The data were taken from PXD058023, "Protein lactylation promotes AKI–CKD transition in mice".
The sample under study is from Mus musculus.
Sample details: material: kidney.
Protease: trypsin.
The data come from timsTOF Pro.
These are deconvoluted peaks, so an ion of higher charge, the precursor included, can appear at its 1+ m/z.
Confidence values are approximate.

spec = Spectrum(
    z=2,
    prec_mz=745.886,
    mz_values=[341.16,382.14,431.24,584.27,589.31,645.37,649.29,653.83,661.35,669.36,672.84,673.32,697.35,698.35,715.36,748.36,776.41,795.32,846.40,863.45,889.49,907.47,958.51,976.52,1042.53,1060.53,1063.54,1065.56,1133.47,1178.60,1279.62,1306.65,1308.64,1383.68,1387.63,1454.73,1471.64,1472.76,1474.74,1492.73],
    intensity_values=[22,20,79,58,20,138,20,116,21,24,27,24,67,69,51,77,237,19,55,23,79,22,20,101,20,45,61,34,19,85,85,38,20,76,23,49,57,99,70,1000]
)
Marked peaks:
y4: 431.24
y5 +K(hib): 645.37
y6 +M: 776.41
y7 +I: 889.49
y8 +S: 976.52
y9 +S: 1063.54
y10²⁺ +N: 589.31
y11 +E: 1306.65
y11²⁺: 653.83
b7: 715.36
b8 +M: 846.40
b9 +K(hib): 1060.53
y8-H2O: 958.51
b6-H2O: 584.27
b7-H2O: 697.35
b9-H2O: 1042.53
Leading candidate: ALENSSIMK(hib)GAQR, fairly confident
Mods: hydroxyisobutyrylation on K9
Theoretical neutral mass: 1489.7559 Da
Intensity explained: 37%
Backbone bonds with an ion: 8 of 12
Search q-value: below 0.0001
From protein: Proline dehydrogenase 1, mitochondrial (Prodh, Q9WU79)
Residues: 564-576
Residues whose order the peaks leave open: A1-L2, G10-R13